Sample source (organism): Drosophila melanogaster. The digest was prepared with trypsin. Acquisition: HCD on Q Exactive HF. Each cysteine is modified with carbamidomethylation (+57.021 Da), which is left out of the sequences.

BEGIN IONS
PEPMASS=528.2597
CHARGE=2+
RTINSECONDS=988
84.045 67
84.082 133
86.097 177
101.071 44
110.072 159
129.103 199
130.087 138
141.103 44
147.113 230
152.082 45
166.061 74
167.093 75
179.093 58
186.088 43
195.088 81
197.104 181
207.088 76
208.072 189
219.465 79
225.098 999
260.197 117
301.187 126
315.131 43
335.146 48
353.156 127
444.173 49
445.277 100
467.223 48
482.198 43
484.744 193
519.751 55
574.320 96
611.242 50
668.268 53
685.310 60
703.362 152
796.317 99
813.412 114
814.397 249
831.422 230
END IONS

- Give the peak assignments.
    84.045 imm E-H2O
  84.082 imm K-NH3
  86.097 imm L/I
  101.071 imm Q
  110.072 imm H
  129.103 y_1-H2O+
  130.087 y_1-NH3+
  147.113 y_1+
  186.088 int GQ
  197.104 a_2+
  207.088 b_2-H2O+
  225.098 b_2+
  260.197 y_2+
  315.131 int EGQ
  335.146 b_3-H2O+
  353.156 b_3+
  444.173 int QEEG
  445.277 y_4+
  482.198 b_4+
  484.744 y_8++
  519.751 parent-NH3++
  574.320 y_5+
  611.242 b_5+
  668.268 b_6+
  703.362 y_6+
  796.317 b_7+
  813.412 y_7-H2O+
  814.397 y_7-NH3+
  831.422 y_7+

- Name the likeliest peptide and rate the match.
  SHQEEGQLK
P(correct): 0.99

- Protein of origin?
  LP05231p (Lcp65Ad, Q8IGZ8), residues 72 to 80.